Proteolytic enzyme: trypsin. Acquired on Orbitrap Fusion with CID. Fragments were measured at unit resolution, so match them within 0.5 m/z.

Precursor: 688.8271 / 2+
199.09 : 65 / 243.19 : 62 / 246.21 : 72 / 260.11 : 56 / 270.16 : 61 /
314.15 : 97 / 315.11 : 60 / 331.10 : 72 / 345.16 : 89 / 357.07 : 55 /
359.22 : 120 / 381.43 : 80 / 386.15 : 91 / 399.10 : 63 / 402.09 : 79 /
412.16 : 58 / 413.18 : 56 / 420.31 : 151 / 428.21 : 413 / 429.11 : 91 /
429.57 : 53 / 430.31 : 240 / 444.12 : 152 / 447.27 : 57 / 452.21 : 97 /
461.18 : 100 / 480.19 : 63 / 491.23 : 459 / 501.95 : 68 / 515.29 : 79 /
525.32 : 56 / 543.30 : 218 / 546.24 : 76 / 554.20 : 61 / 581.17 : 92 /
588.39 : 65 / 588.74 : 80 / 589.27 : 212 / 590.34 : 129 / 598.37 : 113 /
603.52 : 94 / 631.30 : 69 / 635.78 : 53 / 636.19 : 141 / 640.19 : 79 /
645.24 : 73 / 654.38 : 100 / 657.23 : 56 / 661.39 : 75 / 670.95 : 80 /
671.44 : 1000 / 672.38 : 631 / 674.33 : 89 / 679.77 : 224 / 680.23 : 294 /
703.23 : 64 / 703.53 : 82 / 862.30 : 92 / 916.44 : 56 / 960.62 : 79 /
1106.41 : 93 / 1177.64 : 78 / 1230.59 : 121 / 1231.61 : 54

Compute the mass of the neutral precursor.
Applying (m/z − 1.00728) × 2 yields 1375.640 Da.

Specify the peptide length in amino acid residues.
Residues: 12.

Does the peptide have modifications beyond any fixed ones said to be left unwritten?
No, none to report.

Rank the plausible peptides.
#1 AETDEKIENAEK (high, 99%)

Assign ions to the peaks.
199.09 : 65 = none / 243.19 : 62 = none / 246.21 : 72 = none / 260.11 : 56 = none / 270.16 : 61 = none /
314.15 : 97 = none / 315.11 : 60 = none / 331.10 : 72 = none / 345.16 : 89 = none / 357.07 : 55 = none /
359.22 : 120 = none / 381.43 : 80 = none / 386.15 : 91 = none / 399.10 : 63 = b4-H2O / 402.09 : 79 = none /
412.16 : 58 = none / 413.18 : 56 = none / 420.31 : 151 = none / 428.21 : 413 = none / 429.11 : 91 = none /
429.57 : 53 = none / 430.31 : 240 = none / 444.12 : 152 = y4-NH3 / 447.27 : 57 = none / 452.21 : 97 = none /
461.18 : 100 = y4 / 480.19 : 63 = none / 491.23 : 459 = none / 501.95 : 68 = none / 515.29 : 79 = none /
525.32 : 56 = none / 543.30 : 218 = none / 546.24 : 76 = b5 / 554.20 : 61 = none / 581.17 : 92 = none /
588.39 : 65 = none / 588.74 : 80 = none / 589.27 : 212 = y10++ / 590.34 : 129 = none / 598.37 : 113 = none /
603.52 : 94 = none / 631.30 : 69 = none / 635.78 : 53 = none / 636.19 : 141 = none / 640.19 : 79 = none /
645.24 : 73 = none / 654.38 : 100 = none / 657.23 : 56 = b6-NH3 / 661.39 : 75 = none / 670.95 : 80 = none /
671.44 : 1000 = none / 672.38 : 631 = none / 674.33 : 89 = b6 / 679.77 : 224 = precursor-H2O++ / 680.23 : 294 = none /
703.23 : 64 = none / 703.53 : 82 = y6 / 862.30 : 92 = none / 916.44 : 56 = b8 / 960.62 : 79 = y8 /
1106.41 : 93 = none / 1177.64 : 78 = none / 1230.59 : 121 = b11 / 1231.61 : 54 = b11 isotope

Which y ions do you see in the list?
y4, y6, y8 and y10.